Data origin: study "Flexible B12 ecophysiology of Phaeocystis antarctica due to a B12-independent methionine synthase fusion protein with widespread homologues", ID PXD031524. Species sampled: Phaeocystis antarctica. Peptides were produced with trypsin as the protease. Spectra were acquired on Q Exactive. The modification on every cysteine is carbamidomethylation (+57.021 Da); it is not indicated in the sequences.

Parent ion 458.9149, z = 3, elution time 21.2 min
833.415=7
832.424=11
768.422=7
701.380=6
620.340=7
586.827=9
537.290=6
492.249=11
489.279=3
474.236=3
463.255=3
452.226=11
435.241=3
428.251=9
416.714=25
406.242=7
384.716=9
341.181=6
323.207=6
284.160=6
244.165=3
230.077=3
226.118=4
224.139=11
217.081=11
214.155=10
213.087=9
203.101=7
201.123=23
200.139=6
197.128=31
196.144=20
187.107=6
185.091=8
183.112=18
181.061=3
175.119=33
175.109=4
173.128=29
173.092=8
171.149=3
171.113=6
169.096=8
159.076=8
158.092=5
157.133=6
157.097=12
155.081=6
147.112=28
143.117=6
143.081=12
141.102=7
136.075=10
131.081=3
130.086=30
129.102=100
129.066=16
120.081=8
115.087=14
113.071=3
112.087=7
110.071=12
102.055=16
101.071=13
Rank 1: QIVTTPDKPTM(ox)K
Confidence: highly likely, 90%
Chemical formula: C59H103N15O20S
Calculated monoisotopic mass: 1373.7225 Da
Intensity explained: 39%
Bonds covered: 4 of 11
From protein: Aquaporin (PANT1444_LOCUS8404, A0A7S0HIL8)
Residues: 20-31
Neutral mass: 1373.723 Da
Order not shown by the fragments: Q1-T5, P6-D7, P9-M11
Peak labels: a1 at 101.071 | y1-H2O at 129.102 | y1-NH3 at 130.086 | y1 at 147.112 | a2 at 214.155 | b2-H2O at 224.139 | b3-H2O at 323.207 | internal PDK at 341.181 | y7-CH4SO(2+) at 384.716 | y7(2+) at 416.714 | y4-CH4SO at 428.251 | y4-H2O at 474.236 | y4 at 492.249 | y5 at 620.340 | y7-CH4SO at 768.422 | y7 at 832.424